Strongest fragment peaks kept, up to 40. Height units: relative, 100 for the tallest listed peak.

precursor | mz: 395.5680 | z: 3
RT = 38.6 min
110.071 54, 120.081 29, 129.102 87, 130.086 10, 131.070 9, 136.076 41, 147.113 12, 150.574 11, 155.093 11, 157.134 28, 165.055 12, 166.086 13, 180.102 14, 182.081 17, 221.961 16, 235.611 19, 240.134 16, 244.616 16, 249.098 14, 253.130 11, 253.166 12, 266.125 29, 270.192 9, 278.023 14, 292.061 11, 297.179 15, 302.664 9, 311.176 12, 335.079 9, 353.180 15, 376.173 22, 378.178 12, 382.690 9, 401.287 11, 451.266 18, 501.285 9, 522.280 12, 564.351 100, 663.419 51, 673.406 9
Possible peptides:
- HQQKVLRLY - near certain, 99%
Calculated mass: 1183.6826 Da
Error: -0.3 ppm
Bonds covered: 5 of 8
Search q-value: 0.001
Neutral mass: 1183.682 Da
Fragment annotation: 564.351 is y4; 110.071 is imm(H); 663.419 is y5; 136.076 is imm(Y); 266.125 is b2; 376.173 is b3-H2O; 451.266 is y3; 182.081 is y1; 249.098 is b2-NH3; 522.280 is b4; 311.176 is b5^2; 253.130 is b4-NH3^2; 302.664 is b5-NH3^2; 270.192 is internal LR

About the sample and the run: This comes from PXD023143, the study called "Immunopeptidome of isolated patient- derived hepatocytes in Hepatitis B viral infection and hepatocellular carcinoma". Sampled organism(s): Homo sapiens. Experimental condition: extract: HLA-I bound peptides (immunoprecipitation). The analysis was done without digesting the sample with a protease. The fragmentation method was HCD, and the measurements were made on Orbitrap Fusion Lumos.